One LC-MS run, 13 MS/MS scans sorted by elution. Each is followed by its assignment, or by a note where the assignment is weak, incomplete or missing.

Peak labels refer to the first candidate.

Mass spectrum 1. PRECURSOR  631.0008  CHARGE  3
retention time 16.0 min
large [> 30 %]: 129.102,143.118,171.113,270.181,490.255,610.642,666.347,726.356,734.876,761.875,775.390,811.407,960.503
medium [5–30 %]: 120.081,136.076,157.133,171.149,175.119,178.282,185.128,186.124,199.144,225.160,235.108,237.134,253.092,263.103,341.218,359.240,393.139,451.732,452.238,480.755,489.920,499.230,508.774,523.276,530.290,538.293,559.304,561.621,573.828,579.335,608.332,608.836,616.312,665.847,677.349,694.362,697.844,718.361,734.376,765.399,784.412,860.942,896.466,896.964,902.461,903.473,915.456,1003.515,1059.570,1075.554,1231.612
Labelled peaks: 136.076 imm. Y; 143.118 a2; 157.133 internal AL-CO; 171.113 b2; 171.149 internal VV-CO; 175.119 y1; 185.128 internal AL; 186.124 internal GK; 199.144 internal VV; 270.181 b3; 341.218 internal AVVA; 359.240 y3; 393.139 internal GYGD; 480.755 y9++; 530.290 y10++; 616.312 y12++; 697.844 y13++; 718.361 y6; 726.356 y14++; 761.875 y15++; 775.390 y7; 811.407 y16++; 860.942 y17++; 896.466 y18++; 896.964 y18++ M+1; 903.473 y8; 960.503 y9; 1059.570 y10; 1231.612 y12
First choice: VAVVAGYGDVGKGC[Carbamidomethyl]AQALR (prob. 0.99)
Chemical formula: C81H135N25O25S | Share of listed intensity explained: 57% | Bonds covered: 14 of 18 | Observed mass: 1889.981 Da | Order taken from the database: G8-D9, C14-Q16, A17-L18

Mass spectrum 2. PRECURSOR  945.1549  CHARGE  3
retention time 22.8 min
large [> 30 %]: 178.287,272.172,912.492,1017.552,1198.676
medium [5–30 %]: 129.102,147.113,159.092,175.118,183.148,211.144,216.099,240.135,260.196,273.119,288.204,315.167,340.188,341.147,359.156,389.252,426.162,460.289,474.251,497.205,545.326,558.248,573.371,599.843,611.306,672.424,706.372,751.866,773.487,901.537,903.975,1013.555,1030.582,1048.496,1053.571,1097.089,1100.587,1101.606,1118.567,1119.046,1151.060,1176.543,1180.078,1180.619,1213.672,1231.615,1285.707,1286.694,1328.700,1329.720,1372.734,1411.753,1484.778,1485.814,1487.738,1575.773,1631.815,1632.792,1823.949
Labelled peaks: 129.102 y1-H2O; 147.113 y1; 260.196 y2; 340.188 internal PLE; 426.162 b5-NH3; 545.326 y5; 903.975 y17-NH3++; 912.492 y17++; 1013.555 y9; 1017.552 y19++; 1100.587 y10; 1213.672 y11; 1328.700 y12; 1484.778 y14; 1487.738 b16-H2O; 1823.949 y17
First choice: AAENGAQSAPLPLEGVDISPKQDEGVLK (prob. 0.90)
Chemical formula: C122H201N33O44 | Share of listed intensity explained: 26% | Bonds covered: 10 of 27 | Protein: Peptidyl-prolyl cis-trans isomerase FKBP4 (Fkbp4, P30416) | Location: 8-35 | Observed mass: 2832.443 Da | Order taken from the database: A1-A9, P10-L11, P12-E14, G15-V16, P20-D23, E24-V26
Likely co-fragmented peptide: ASVGSDSSPAEQTVLATLR (2+, m/z 944.98): 175.118 y1; 460.289 y4; 573.371 y5; 773.487 y7; 901.537 y8; 1030.582 y9; 1198.676 y11; 1285.707 y12; 1372.734 y13; 1631.815 y16

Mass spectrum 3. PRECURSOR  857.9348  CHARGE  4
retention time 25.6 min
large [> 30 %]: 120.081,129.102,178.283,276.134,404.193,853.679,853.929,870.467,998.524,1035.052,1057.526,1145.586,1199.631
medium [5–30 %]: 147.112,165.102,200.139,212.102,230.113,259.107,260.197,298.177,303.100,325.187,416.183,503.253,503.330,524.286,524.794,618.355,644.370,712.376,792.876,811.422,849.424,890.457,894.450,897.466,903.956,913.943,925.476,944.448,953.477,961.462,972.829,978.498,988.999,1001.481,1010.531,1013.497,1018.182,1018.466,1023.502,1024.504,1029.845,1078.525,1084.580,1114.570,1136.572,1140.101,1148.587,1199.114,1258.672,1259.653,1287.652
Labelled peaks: 120.081 imm. F; 129.102 y1-H2O; 147.112 y1; 212.102 b2-H2O; 230.113 b2; 260.197 y2; 325.187 b3-H2O; 503.253 y13+++; 618.355 y6; 811.422 y14++; 853.679 precursor-NH3++++; 853.929 precursor-NH3++++ M+1; 894.450 y8; 903.956 y16++; 953.477 y17++; 961.462 b19++; 988.999 y18++; 1023.502 y9; 1024.504 y9 M+1; 1057.526 y19++; 1136.572 y10; 1199.114 y22++
First choice: QTIGNSC[Carbamidomethyl]GTIGLIHAVANNQDKLEFEDGSVLK (prob. 0.90)
Chemical formula: C146H238N42O51S | Share of listed intensity explained: 33% | Bonds covered: 14 of 31 | Protein: Ubiquitin carboxyl-terminal hydrolase isozyme L1 (Uchl1, Q9R0P9) | Location: 84-115 | Observed mass: 3427.710 Da | Order taken from the database: Q1-T2, I3-I10, G11-I13, A17-N18, Q20-K22, F25-E26, D27-V30

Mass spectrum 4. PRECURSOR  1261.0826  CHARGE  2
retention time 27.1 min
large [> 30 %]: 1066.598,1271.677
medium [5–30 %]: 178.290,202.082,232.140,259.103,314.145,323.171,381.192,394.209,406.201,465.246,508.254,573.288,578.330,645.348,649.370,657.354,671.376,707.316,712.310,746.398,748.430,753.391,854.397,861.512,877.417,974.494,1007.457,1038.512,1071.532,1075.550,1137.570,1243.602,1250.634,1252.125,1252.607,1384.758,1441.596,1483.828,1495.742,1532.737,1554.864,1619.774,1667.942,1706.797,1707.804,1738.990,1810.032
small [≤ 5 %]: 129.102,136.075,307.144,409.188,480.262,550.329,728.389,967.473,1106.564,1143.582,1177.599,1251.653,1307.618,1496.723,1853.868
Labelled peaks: 232.140 y2; 381.192 a4; 409.188 b4; 480.262 a5; 508.254 b5; 707.316 y6; 877.417 y8; 1007.457 y18++; 1106.564 y10; 1177.599 y11; 1532.737 y14; 1619.774 y15; 1706.797 y16; 1707.804 y16 M+1; 1853.868 y17
First choice: GFGFVC[Carbamidomethyl]FSSPEEATKAVTEMNGR (prob. 0.90)
Chemical formula: C109H165N29O36S2 | Share of listed intensity explained: 15% | Bonds covered: 11 of 22 | Observed mass: 2520.151 Da | Order taken from the database: G1-F4, P10-E12, T14-K15, A16-V17, T18-N21, G22-R23

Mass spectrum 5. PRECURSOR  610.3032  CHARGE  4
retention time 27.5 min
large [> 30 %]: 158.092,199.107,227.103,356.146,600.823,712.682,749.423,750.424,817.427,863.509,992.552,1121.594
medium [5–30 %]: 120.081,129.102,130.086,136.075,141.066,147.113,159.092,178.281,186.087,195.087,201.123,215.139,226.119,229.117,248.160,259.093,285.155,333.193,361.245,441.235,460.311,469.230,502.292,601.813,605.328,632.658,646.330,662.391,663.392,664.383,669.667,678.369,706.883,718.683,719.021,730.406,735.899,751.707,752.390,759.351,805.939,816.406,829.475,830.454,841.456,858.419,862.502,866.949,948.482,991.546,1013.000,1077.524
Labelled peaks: 120.081 imm. F; 129.102 y1-H2O; 130.086 y1-NH3; 136.075 imm. Y; 147.113 y1; 158.092 a2; 186.087 b2; 285.155 b3; 632.658 y15+++; 678.369 y11++; 718.683 y17+++; 719.021 y17+++ M+1; 751.707 y18+++; 866.949 y14++; 948.482 y15++; 1013.000 y16++; 1077.524 y17++
First choice: NAVEEYVYDFRDKLGTVYEK (prob. 0.90)
Chemical formula: C111H164N26O36 | Share of listed intensity explained: 22% | Bonds covered: 7 of 19 | Protein: Heat shock 70 kDa protein 4L (Hspa4l, P48722) | Location: 622-641 | Observed mass: 2437.184 Da | Order taken from the database: N1-A2, V7-D9, F10-E19

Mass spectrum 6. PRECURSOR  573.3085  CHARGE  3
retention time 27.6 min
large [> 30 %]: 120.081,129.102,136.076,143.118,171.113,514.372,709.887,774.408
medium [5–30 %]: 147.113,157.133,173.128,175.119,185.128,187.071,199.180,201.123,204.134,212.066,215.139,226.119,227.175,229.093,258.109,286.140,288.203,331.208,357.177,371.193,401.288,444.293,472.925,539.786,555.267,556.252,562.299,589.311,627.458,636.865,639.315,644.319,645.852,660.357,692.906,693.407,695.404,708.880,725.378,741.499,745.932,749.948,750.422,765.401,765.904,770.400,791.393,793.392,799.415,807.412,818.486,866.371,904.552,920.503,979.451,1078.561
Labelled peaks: 120.081 imm. F; 129.102 y1-H2O; 143.118 a2; 147.113 y1; 171.113 b2; 204.134 y2; 258.109 internal EGA; 286.140 internal VEG; 357.177 b4; 371.193 internal EGAI; 589.311 y10++; 645.852 y11++; 709.887 y13++; 765.401 y14-H2O++; 765.904 y14-H2O++ M+1; 774.408 y14++
First choice: AVEGAIAERIDEFIGK (prob. 0.90)
Chemical formula: C76H124N20O25 | Share of listed intensity explained: 40% | Bonds covered: 7 of 15 | Protein: Zinc finger protein ZPR1 (Zpr1, Q62384) | Location: 166-181 | Observed mass: 1716.904 Da | Order taken from the database: A1-V2, A7-I14

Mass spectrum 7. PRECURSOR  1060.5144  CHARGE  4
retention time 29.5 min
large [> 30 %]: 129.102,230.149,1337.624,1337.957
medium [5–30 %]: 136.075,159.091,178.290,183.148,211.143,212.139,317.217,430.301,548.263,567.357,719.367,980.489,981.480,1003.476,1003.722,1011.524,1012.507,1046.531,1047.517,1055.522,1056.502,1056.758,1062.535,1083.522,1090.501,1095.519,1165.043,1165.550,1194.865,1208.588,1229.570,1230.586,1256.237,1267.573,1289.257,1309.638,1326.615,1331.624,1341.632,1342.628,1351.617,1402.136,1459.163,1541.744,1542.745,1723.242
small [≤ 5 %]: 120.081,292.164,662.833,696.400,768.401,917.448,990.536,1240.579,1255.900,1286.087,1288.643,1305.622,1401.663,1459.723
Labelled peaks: 120.081 imm. F; 129.102 y1-H2O; 136.075 imm. Y; 159.091 imm. W; 212.139 b2-H2O; 230.149 b2; 317.217 y3; 430.301 y4; 567.357 y5; 662.833 b11++; 696.400 y6; 719.367 b12++; 981.480 y16-H2O++; 1011.524 y8; 1083.522 y18++; 1165.043 y19++; 1165.550 y19++ M+1; 1229.570 y20++; 1240.579 y10; 1341.632 y11; 1342.628 y11 M+1; 1401.663 y23++; 1541.744 y13; 1542.745 y13 M+1
First choice: TKPIWTRNPDDITNEEYGEFYKSLTNDWEEHLAVK (prob. 0.90)
Chemical formula: C191H280N48O62 | Share of listed intensity explained: 40% | Bonds covered: 14 of 34 | Protein: Heat shock protein HSP 90-alpha (Hsp90aa1, P07901) | Location: 294-328 | Observed mass: 4238.028 Da | Order taken from the database: T1-K2, P3-D11, T13-E15, G18-K22, S23-L24, N26-D27, W28-E29, A33-K35

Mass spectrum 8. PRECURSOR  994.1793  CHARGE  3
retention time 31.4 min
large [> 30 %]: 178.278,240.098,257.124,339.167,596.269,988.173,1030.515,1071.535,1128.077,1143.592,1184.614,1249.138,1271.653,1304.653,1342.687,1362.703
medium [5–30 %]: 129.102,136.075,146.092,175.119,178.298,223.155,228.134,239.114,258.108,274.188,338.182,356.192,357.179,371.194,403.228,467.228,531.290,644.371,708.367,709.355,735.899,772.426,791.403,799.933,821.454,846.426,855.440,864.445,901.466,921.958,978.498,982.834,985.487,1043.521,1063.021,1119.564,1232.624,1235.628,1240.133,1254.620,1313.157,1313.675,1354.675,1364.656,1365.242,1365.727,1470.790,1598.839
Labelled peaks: 175.119 y1; 228.134 internal QV; 239.114 b2-H2O; 240.098 b2-NH3; 257.124 b2; 258.108 internal QE; 274.188 y2; 338.182 b3-H2O; 339.167 b3-NH3; 356.192 b3; 371.194 internal QEL; 403.228 y3; 467.228 b4-NH3; 531.290 y4; 596.269 b5-NH3; 644.371 y5; 708.367 b6-H2O; 709.355 b6-NH3; 735.899 y12++; 772.426 y6; 791.403 y13-NH3++; 799.933 y13++; 821.454 b7-H2O; 846.426 b15-H2O++; 855.440 b15++; 864.445 y14++; 901.466 y7; 921.958 y15++; 978.498 y16++; 988.173 precursor-H2O+++; 1030.515 y8; 1063.021 y18-NH3++; 1071.535 y18++; 1119.564 y19-NH3++; 1128.077 y19++; 1143.592 y9; 1184.614 y20++; 1235.628 b11-H2O; 1240.133 y21-H2O++; 1249.138 y21++; 1254.620 y10-NH3; 1271.653 y10; 1304.653 y22-NH3++; 1313.157 y22++; 1342.687 y11; 1362.703 y23++; 1364.656 b12-H2O; 1470.790 y12; 1598.839 y13
First choice: QQVQELLGELDEQKAQLEEQLQEVR (prob. 0.99)
Chemical formula: C126H210N36O47 | Share of listed intensity explained: 82% | Bonds covered: 22 of 24 | Protein: Epidermal growth factor receptor substrate 15 (Eps15, P42567) | Location: 392-416 | Observed mass: 2979.516 Da | Order taken from the database: G8-E9

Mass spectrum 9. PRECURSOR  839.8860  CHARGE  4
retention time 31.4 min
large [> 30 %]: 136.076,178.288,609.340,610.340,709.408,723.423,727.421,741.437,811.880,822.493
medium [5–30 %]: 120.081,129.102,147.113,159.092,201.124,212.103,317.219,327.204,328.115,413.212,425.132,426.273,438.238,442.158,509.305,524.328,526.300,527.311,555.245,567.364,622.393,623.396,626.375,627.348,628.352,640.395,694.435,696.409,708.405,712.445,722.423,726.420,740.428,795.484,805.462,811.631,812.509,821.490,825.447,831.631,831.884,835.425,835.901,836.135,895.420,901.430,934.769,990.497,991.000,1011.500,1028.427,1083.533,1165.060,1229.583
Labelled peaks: 120.081 imm. F; 129.102 y1-H2O; 136.076 imm. Y; 147.113 y1; 159.092 imm. W; 212.103 b2; 317.219 y3; 328.115 internal PDD; 425.132 b4-NH3; 442.158 b4; 555.245 b5; 567.364 y5; 696.409 y6; 825.447 y7; 835.425 y14++; 934.769 y23+++; 990.497 y16++; 991.000 y16++ M+1; 1028.427 b9; 1083.533 y18++; 1165.060 y19++; 1229.583 y20++
First choice: NPDDITNEEYGEFYKSLTNDWEEHLAVK (prob. 0.90)
Chemical formula: C149H214N36O53 | Share of listed intensity explained: 29% | Bonds covered: 13 of 27 | Protein: Heat shock protein HSP 90-alpha (Hsp90aa1, P07901) | Location: 301-328 | Observed mass: 3355.515 Da | Order taken from the database: N1-P2, T6-E8, G11-E12, F13-Y14, K15-W21, H24-L25, A26-V27

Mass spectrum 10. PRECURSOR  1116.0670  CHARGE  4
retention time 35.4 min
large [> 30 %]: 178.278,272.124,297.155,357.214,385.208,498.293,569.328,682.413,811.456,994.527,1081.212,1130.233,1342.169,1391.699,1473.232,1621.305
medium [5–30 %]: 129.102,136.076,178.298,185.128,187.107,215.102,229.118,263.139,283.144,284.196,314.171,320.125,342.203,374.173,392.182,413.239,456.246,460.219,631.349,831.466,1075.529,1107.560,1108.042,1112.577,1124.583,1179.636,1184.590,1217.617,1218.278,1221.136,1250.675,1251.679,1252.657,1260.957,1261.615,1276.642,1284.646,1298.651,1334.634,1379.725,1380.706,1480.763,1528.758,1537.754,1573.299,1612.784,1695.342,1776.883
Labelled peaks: 136.076 imm. Y; 185.128 internal LA; 187.107 a2; 215.102 b2; 229.118 internal EV; 263.139 internal VY; 272.124 b3; 284.196 internal GIL; 297.155 internal PAQ; 314.171 internal ALE; 342.203 internal LEV; 357.214 a4; 374.173 internal EVY-H2O; 385.208 b4; 392.182 internal EVY; 413.239 internal ALEV; 460.219 internal PAQY; 498.293 b5; 569.328 b6; 631.349 y6; 682.413 b7; 811.456 b8; 831.466 y8; 994.527 y9; 1081.212 y29+++; 1112.577 y20++; 1130.233 y30+++; 1179.636 y11; 1184.590 y31+++; 1217.617 y32+++; 1250.675 y12; 1251.679 y12 M+1; 1284.646 y23++; 1342.169 y24++; 1379.725 y13; 1391.699 y25++; 1473.232 y26++; 1528.758 y27-NH3++; 1612.784 y29-NH3++; 1621.305 y29++
First choice: DVGILALEVYFPAQYVDQTDLEKFNNVEAGKYTVGLGQTR (prob. 0.99)
Chemical formula: C202H310N50O64 | Share of listed intensity explained: 72% | Bonds covered: 21 of 39 | Protein: Hydroxymethylglutaryl-CoA synthase, mitochondrial (Hmgcs2, P54869) | Location: 53-92 | Observed mass: 4460.239 Da | Order taken from the database: D1-V2, P12-Q14, Q18-D20, L21-V27, G30-K31, T33-V34, G35-R40

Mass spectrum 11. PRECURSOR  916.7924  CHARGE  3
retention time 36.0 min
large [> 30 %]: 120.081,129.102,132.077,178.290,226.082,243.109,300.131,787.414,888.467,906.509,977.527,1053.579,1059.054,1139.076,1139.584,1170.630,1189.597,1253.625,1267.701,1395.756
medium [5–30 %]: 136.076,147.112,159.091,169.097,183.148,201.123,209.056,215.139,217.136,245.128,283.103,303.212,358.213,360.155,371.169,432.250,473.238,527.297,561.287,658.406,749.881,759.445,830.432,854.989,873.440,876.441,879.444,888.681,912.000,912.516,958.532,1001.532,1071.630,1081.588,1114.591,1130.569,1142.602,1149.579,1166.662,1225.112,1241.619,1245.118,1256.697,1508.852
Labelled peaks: 120.081 imm. F; 129.102 y1-H2O; 136.076 imm. Y; 147.112 y1; 201.123 internal SL; 215.139 internal TL; 226.082 b2-NH3; 243.109 b2; 283.103 b3-NH3; 300.131 b3; 303.212 y2; 371.169 b4; 527.297 y8++; 658.406 y5; 759.445 y6; 854.989 y14++; 906.509 y7; 912.000 y15++; 977.527 y16++; 1053.579 y8; 1059.054 y17++; 1130.569 y18-NH3++; 1139.076 y18++; 1139.584 y18++ M+1; 1166.662 y9; 1189.597 y19++; 1225.112 y20++; 1245.118 y21-NH3++; 1253.625 y21++; 1267.701 y10; 1395.756 y11; 1508.852 y12
First choice: NQGATC[Carbamidomethyl]YMNSLLQTLFFTNQLRK (prob. 0.99)
Chemical formula: C120H190N34O36S2 | Share of listed intensity explained: 62% | Bonds covered: 18 of 22 | Protein: Ubiquitin carboxyl-terminal hydrolase 7 (Usp7, Q6A4J8) | Location: 219-241 | Observed mass: 2747.355 Da | Order taken from the database: N1-Q2, S10-L11, N19-L21

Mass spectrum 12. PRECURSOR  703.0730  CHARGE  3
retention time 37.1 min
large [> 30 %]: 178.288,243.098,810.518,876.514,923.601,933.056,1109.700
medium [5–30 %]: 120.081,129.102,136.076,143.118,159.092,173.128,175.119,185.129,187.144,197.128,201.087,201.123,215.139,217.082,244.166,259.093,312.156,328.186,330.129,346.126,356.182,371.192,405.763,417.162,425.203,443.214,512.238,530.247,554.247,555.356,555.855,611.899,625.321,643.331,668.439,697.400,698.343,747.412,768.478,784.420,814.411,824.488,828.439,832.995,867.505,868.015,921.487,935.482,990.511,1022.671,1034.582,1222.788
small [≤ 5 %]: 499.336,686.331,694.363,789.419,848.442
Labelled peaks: 129.102 y1-H2O; 173.128 internal LS-CO; 185.129 internal AL; 187.144 internal TI-CO; 197.128 internal VP; 201.087 internal EA; 201.123 internal LS; 215.139 internal TI; 217.082 internal SE; 243.098 b2; 244.166 y2; 259.093 internal EE; 328.186 a3; 330.129 internal EEA; 346.126 internal SEE; 356.182 b3; 405.763 y7++; 417.162 internal SEEA; 425.203 b4-H2O; 443.214 b4; 499.336 y4; 554.247 b5-H2O; 555.356 y10++; 555.855 y10++ M+1; 611.899 y11++; 668.439 y12++; 697.400 precursor-NH3+++; 768.478 y14++; 810.518 y7; 824.488 y15-NH3++; 832.995 y15++; 867.505 y16-H2O++; 876.514 y16++; 923.601 y8; 933.056 y17++; 1022.671 y9; 1109.700 y10; 1222.788 y11
First choice: [Acetyl]-AELSEEALLSVLPTIRVPK (prob. 0.99)
Chemical formula: C95H163N23O30 | Share of listed intensity explained: 76% | Bonds covered: 12 of 18 | Protein: Ubiquitin carboxyl-terminal hydrolase 5 (Usp5, P56399) | Location: 2-20 | Observed mass: 2106.197 Da | Order taken from the database: A1-E2, E6-A7, P13-I15, R16-V17, P18-K19

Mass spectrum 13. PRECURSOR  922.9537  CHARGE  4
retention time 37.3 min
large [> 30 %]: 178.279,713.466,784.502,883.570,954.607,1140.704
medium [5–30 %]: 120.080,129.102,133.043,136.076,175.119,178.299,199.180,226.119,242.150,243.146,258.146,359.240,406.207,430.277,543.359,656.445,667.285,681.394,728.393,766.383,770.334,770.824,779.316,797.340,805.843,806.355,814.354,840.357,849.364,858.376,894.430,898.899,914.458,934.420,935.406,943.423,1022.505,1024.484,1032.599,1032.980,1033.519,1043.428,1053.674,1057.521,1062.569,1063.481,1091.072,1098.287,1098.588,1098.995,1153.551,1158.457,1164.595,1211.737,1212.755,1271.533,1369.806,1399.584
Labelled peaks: 120.080 imm. F; 133.043 imm. C(cam); 136.076 imm. Y; 175.119 y1; 766.383 y5; 894.430 y6; 1022.505 y7; 1024.484 b18-NH3++; 1153.551 y8
First choice: FVLDC[Carbamidomethyl]KDKEPDVLFVGDSMVQLMQQYEIWR (prob. 0.60)
Observed mass: 3687.786 Da

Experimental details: The specimen is from Mus musculus. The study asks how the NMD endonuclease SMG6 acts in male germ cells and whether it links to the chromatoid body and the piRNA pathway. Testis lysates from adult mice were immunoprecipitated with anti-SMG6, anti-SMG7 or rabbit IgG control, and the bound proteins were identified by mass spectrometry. Conditions of this sample: material: chromatoid body from testis; genotype: Smg6 germ-cell conditional knockout (Ngn3-Cre); extract: DDX4 immunoprecipitation (chromatoid body isolation). Proteins were digested with trypsin. Data were collected with HCD fragmentation on LTQ Orbitrap Elite.